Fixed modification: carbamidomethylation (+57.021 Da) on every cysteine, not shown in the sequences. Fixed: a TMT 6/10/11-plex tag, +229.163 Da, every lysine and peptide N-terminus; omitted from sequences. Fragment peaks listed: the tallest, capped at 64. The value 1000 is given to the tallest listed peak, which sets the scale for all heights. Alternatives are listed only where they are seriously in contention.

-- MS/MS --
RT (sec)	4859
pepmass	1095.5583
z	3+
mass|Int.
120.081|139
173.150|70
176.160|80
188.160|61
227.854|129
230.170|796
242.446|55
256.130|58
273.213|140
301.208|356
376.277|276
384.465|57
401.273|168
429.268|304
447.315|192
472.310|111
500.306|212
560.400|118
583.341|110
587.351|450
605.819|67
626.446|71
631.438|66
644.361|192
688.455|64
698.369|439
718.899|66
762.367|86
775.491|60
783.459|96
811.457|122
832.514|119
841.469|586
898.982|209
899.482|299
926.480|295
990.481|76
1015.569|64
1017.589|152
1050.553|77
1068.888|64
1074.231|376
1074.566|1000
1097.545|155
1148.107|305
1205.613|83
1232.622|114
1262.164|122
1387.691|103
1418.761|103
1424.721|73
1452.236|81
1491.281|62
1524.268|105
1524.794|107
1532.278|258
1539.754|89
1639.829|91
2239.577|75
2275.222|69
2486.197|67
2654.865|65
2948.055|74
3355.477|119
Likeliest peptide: AQAM(+15.99)DLDGNLVDDFVFDRGQGSGALAK [99%]
Molecular formula: C136[13C]8H228N36[15N]2O47S
Theoretical neutral mass: 3283.6549 Da
Matched intensity: 76%
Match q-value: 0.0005
Protein: L-2-hydroxyglutarate dehydrogenase, mitochondrial (L2HGDH, Q9VJ28)
Protein's organism: Drosophila melanogaster
Ions assigned: 120.081 imm(F); 230.170 intact tag; 273.213 a1; 301.208 b1; 376.277 y1; 401.273 a2; 429.268 b2; 447.315 y2; 472.310 a3; 500.306 b3; 560.400 y3; 583.341 b4-CH4SO; 587.351 y10^2; 631.438 y4; 688.455 y5; 698.369 b5-CH4SO; 762.367 b5; 775.491 y6; 811.457 b6-CH4SO; 832.514 y7; 841.469 y14^2; 898.982 y15^2; 899.482 y15^2+i; 926.480 b7-CH4SO; 990.481 b7; 1017.589 y9; 1074.231 precursor-CH4SO^3; 1074.566 precursor-CH4SO^3+i; 1097.545 b9-CH4SO; 1148.107 y20^2; 1205.613 y21^2; 1262.164 y22^2; 1418.761 y12-NH3; 1424.721 b12-CH4SO; 1539.754 b13-CH4SO

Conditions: Taxonomy: Drosophila melanogaster. Experimental condition: extract: iPOND streptavidin pull-down of EdU-labelled nascent chromatin; multiplexed conditions: EdU pulse and thymidine chase replicates. Peptides were generated by digestion with trypsin. The data were collected using HCD fragmentation.